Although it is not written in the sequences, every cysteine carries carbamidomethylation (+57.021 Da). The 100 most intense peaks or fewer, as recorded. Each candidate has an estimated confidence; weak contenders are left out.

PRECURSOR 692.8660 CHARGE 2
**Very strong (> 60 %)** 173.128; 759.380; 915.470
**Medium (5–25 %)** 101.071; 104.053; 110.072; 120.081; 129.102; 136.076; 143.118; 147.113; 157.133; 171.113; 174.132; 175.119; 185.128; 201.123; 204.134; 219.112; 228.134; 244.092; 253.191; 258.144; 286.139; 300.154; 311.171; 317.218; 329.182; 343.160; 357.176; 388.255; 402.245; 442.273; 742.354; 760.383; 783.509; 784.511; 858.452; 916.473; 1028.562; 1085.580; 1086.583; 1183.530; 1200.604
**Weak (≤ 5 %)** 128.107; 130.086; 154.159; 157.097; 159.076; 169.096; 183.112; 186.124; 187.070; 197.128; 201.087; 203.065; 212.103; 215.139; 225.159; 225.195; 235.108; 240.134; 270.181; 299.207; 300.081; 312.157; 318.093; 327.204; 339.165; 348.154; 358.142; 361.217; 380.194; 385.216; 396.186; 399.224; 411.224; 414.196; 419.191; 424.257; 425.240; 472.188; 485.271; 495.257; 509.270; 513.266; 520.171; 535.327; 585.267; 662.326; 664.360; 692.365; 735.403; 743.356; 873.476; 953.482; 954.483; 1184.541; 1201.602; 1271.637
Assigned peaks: 175.119: y1 +R, 402.245: y3 +NL, 662.326: y5 +ME, 759.380: y6 +P, 380.194: y6(2+), 858.452: y7 +V, 915.470: y8 +G, 1028.562: y9 +I, 1085.580: y10 +G, 1200.604: y11 +D, 1271.637: y12 +A, 185.128: b2 +IA, 300.154: b3 +D, 357.176: b4 +G, 385.216: y3-NH3, 742.354: y6-NH3, 339.165: b4-H2O, 509.270: b6-H2O, 157.133: a2, 329.182: a4, 129.102: int. GV-CO, 143.118: int. GI-CO, 157.097: int. GV, 159.076: int. AD-CO, 171.113: int. GI, 187.070: int. AD, 197.128: int. VP, 228.134: int. NL, 244.092: int. EN, 270.181: int. IGV, 286.139: int. DGI, 327.204: int. GIGV, 343.160: int. DGIG, 358.142: int. PME, 472.188: int. PMEN, 585.267: int. PMENL, 104.053: immonium M, 743.356: y6-NH3 isotope, 760.383: y6 isotope, 916.473: y8 isotope, 1086.583: y10 isotope, 1201.602: y11 isotope
Possible sequences: {"IADGIGVPMENLR": "very strong, 99%"}
Modified residues: none
Molecular formula: C59H101N17O19S
Calculated monoisotopic mass: 1383.7180 Da
Mass error: -0.4 ppm
Observed mass: 1383.717 Da
Termini: one end was not made by the enzyme
Order taken from the database: M9-E10, N11-L12

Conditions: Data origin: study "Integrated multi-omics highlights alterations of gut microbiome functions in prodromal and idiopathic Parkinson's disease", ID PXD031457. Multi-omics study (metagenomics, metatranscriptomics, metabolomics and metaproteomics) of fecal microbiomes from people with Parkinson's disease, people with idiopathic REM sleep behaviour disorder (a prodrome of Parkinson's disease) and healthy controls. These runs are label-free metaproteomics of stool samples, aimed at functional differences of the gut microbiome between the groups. Recorded for this sample: organism: human gut metagenome; material: feces. Protein cleavage by trypsin. MS instrument: Q Exactive HF.